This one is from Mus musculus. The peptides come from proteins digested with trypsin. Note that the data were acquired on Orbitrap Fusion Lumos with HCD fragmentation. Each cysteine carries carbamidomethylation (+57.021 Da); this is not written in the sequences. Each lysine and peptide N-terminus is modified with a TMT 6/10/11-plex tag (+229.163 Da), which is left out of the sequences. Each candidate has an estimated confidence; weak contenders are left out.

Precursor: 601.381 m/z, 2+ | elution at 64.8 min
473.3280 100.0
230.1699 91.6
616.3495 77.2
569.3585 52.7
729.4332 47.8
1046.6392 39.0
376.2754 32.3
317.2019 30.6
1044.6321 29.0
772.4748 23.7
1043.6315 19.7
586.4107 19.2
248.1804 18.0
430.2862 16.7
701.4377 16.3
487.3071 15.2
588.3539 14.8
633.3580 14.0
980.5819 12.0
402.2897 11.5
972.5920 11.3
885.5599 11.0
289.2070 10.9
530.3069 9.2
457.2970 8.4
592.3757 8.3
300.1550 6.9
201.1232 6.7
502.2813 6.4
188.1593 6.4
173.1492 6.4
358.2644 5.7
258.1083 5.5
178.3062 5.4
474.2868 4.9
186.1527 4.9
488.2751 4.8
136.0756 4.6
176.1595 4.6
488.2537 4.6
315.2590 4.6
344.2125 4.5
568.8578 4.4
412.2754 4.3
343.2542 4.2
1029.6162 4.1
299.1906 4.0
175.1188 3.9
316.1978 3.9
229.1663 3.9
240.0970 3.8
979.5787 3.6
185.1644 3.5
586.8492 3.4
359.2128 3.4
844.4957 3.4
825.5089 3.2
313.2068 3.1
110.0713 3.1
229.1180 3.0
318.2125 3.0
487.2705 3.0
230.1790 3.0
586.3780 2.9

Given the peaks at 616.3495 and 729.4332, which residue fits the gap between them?
Here the gap is 113.0837, a match for leucine or isoleucine (L/I) with its residue mass of 113.0841.

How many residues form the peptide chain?
Length: 7 residues.

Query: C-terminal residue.
K (lysine).

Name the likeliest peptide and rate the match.
SIGELPK
Probability: 0.99

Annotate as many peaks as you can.
473.3280 y2
230.1699 intact tag
616.3495 b4
729.4332 b5
376.2754 y1
317.2019 b1
772.4748 y5
586.4107 y3
430.2862 b2
701.4377 a5
487.3071 b3
588.3539 a4
402.2897 a2
885.5599 y6
289.2070 a1
592.3757 parent-H2O++
300.1550 IGE internal
358.2644 y1-H2O
412.2754 b2-H2O